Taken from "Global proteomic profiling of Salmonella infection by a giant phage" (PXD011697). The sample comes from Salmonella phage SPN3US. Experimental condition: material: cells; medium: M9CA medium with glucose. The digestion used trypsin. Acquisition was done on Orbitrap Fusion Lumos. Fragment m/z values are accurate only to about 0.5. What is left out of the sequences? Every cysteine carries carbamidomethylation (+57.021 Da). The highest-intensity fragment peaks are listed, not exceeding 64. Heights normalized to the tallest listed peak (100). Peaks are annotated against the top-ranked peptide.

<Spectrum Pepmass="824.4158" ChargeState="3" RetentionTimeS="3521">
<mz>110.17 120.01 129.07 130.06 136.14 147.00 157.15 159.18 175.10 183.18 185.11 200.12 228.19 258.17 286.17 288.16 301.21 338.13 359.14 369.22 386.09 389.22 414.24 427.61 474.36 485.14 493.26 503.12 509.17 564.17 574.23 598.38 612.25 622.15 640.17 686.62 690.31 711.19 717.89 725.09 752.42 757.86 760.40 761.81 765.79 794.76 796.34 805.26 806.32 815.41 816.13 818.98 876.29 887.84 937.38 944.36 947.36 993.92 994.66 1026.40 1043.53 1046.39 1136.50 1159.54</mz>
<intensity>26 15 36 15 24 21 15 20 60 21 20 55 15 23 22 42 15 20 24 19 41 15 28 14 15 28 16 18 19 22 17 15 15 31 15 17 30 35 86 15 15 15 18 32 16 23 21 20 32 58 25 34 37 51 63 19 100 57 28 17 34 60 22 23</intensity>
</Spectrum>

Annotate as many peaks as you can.
110.17 is imm H, 157.15 is y1-H2O, 159.18 is imm W, 175.10 is y1, 200.12 is b2, 228.19 is y2-H2O, 359.14 is y3, 386.09 is b3, 474.36 is y4, 485.14 is b4, 598.38 is b5, 761.81 is y13^2, 887.84 is y15^2, 937.38 is y16^2, 993.92 is y17^2, 1043.53 is y18^2, 1136.50 is y19^2

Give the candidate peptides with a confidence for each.
AQWVLVHDAARPCLHQDDLAR (firm)

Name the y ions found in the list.
y1, y3, y4, y13, y15, y16, y17, y18 and y19.

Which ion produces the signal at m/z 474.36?
Assignment for m/z 474.36: y4, i.e. the last 4 residues (DLAR), charge 1+.

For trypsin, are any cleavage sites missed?
No site was missed.

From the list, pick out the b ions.
b2, b3, b4 and b5.